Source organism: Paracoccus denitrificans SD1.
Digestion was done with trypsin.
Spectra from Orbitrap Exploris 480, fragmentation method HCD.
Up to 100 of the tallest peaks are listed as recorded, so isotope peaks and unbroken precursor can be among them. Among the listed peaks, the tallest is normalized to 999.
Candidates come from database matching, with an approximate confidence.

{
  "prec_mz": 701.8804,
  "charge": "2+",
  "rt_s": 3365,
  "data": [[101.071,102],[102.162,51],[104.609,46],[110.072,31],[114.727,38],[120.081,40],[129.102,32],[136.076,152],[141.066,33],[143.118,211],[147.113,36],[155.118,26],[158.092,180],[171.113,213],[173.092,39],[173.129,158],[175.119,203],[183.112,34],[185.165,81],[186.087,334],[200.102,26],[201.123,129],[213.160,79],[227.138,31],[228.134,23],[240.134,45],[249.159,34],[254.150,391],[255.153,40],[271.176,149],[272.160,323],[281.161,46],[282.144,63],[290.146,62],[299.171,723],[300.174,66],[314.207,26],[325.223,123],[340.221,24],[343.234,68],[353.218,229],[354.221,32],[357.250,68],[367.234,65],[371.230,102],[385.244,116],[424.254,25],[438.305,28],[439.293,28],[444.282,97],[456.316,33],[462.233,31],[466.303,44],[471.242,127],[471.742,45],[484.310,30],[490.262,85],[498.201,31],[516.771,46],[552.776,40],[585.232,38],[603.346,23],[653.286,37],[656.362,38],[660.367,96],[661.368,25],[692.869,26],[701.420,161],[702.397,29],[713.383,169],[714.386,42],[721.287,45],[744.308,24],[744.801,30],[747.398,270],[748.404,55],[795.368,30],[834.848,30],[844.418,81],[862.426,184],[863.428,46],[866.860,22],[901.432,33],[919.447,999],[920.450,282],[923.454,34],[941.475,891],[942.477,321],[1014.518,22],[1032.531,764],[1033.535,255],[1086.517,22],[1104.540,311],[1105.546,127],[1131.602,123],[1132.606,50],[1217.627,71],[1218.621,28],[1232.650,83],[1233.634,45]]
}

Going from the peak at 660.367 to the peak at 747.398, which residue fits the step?
Taking the difference yields 87.031, in agreement with serine (S), residue mass 87.032.

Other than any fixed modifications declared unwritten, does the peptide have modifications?
Nope.

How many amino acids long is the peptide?
Residue count: 14.

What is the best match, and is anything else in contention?
VATVLGDSGISIDR
Certainty: firm
Other contenders: none close

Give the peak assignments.
a2 (143.118) | y1-17 (158.092) | b2 (171.113) | int AT (173.092) | int TV-28 (173.129) | y1 (175.119) | int TV-18 (183.112) | int VL-28 (185.165) | int TV (201.123) | int VL (213.160) | b3-18 (254.150) | b3-18 iso1 (255.153) | b3 (272.160) | y2 (290.146) | int TVL (314.207) | a4 (343.234) | b4-18 (353.218) | b4-18 iso1 (354.221) | b4 (371.230) | int ATVL (385.244) | a5 (456.316) | b5-18 (466.303) | b5 (484.310) | y4 (490.262) | y10^2 (516.771) | y5 (603.346) | b7 (656.362) | y6 (660.367) | y6 iso1 (661.368) | precursor-18^2 (692.869) | y7 (747.398) | y7 iso1 (748.404) | y8-18 (844.418) | y8 (862.426) | y8 iso1 (863.428) | y9-18 (901.432) | y9 (919.447) | y9 iso1 (920.450) | y10-18 (1014.518) | y10 (1032.531) | y10 iso1 (1033.535) | y11 (1131.602) | y11 iso1 (1132.606) | y12 (1232.650)
Probably co-isolated: NALYPMGPDSPIK [z=2] - y1 (147.113) | b2 (186.087) | b3 (299.171) | y3 (357.250) | y4 (444.282) | b4 (462.233) | y7 (713.383) | y9 (941.475) | y10 (1104.540) | y11 (1217.627)